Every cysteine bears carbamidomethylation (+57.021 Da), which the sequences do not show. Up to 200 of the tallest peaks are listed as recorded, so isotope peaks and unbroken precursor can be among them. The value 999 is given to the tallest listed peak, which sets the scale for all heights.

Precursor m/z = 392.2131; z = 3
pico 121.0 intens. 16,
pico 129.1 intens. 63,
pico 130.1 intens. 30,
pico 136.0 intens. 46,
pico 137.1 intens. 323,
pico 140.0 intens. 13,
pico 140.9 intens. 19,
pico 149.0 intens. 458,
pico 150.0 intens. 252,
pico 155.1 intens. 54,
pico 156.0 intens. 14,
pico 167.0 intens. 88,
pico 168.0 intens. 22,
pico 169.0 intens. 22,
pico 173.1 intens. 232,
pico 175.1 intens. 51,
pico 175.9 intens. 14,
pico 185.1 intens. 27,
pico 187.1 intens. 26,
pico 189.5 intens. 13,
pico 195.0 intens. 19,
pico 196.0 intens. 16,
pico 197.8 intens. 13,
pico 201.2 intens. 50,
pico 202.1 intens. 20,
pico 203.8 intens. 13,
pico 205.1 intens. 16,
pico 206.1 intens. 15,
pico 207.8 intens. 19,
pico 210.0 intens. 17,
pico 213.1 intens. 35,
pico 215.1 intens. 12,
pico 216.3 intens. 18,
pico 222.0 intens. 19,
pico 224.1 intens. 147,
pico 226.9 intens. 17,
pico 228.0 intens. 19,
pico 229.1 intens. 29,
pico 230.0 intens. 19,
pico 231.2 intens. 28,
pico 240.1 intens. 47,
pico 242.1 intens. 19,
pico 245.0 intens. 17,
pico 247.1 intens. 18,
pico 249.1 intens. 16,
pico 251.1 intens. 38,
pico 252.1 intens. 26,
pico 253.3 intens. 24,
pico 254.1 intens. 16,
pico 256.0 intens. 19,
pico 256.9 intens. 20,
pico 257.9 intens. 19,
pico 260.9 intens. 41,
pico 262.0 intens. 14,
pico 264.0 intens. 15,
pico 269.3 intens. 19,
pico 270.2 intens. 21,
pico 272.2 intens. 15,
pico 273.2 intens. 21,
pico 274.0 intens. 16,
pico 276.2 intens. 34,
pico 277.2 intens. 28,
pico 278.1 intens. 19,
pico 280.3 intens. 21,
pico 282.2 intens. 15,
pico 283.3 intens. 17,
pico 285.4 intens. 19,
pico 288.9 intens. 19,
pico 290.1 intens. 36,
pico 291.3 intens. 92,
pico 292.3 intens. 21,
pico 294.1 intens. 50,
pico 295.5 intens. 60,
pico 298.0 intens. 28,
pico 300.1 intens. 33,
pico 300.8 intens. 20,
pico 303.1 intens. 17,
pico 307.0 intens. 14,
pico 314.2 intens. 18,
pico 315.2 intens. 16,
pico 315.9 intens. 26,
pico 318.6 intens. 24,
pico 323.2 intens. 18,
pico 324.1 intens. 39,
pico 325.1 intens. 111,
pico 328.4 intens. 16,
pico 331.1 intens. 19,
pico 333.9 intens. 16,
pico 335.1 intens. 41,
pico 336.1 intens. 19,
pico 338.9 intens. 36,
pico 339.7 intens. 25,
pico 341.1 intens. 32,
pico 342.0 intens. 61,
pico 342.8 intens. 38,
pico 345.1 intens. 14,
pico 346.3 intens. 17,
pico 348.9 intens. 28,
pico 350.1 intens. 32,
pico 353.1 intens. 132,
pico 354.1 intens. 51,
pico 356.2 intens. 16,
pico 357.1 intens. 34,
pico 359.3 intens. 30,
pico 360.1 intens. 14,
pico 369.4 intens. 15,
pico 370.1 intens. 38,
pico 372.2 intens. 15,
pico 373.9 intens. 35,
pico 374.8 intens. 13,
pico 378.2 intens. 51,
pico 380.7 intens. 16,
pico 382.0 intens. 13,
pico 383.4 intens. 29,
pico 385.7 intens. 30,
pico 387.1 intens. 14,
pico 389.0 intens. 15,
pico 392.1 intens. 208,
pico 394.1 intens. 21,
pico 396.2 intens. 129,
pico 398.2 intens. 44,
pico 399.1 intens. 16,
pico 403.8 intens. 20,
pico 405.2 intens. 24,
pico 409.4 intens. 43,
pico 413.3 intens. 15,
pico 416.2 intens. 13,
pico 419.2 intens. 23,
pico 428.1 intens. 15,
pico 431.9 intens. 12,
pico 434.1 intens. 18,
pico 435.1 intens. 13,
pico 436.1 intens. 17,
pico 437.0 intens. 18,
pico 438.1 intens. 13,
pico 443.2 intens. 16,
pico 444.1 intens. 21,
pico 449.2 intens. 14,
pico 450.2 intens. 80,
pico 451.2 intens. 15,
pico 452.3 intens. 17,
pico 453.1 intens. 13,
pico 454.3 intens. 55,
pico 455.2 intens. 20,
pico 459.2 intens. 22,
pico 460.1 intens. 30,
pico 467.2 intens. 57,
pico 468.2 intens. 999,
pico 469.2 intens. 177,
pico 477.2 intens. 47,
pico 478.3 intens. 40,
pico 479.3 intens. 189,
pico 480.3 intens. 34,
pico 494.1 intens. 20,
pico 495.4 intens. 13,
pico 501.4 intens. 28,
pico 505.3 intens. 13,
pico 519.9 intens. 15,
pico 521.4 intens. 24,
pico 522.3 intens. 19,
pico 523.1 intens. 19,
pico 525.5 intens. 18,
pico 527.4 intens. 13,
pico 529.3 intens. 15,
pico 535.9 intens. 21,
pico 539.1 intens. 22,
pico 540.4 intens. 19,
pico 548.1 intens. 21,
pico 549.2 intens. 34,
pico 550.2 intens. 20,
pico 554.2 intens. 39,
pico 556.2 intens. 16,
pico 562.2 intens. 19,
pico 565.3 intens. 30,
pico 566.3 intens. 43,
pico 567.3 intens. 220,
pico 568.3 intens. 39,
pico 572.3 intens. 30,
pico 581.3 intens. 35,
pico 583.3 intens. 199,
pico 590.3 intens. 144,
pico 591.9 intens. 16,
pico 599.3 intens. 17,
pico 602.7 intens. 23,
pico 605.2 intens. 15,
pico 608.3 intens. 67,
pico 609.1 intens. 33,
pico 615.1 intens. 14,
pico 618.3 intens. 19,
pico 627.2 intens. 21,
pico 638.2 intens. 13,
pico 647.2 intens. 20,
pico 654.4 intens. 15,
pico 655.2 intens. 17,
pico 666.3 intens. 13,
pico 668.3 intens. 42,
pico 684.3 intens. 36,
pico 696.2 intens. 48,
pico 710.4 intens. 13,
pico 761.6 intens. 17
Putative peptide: R[+10.0083]GEDVETSK[+8.0142]K[+8.0142] [99%]
Chemical formula: C28[13C]18H81N7[15N]8O19
Theoretical neutral mass: 1173.6200 Da
Error: -2.1 ppm
Matched intensity: 34%
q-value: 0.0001
Neutral mass: 1173.617 Da
Peaks accounted for: y1 = 155.1, y2 = 291.3, y3 = 378.2, y4 = 479.3, y5 = 608.3, b2 = 224.1, b3 = 353.1, b4 = 468.2, b5 = 567.3, y1-H2O = 137.1, y5-H2O = 590.3, b4-H2O = 450.2, a3 = 325.1, b4-H2O 13C = 451.2, b4 13C = 469.2, y4 13C = 480.3, b5 13C = 568.3, y5 13C = 609.1

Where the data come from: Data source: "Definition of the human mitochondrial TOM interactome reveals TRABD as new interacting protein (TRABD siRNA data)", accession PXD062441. The sample was sourced from Homo sapiens. The sample: strain: HEK293 Flp-In T-REx; material: whole cell lysate; medium: SILAC DMEM high glucose with 10% dialyzed FBS; time: 72 h after siRNA transfection; silac mix: TRABD siRNA versus non-targeting siRNA. Protein cleavage by trypsin. Spectra were acquired by HCD fragmentation; the instrument was Orbitrap Ascend. Low-resolution MS/MS; allow 0.5 m/z on fragment masses.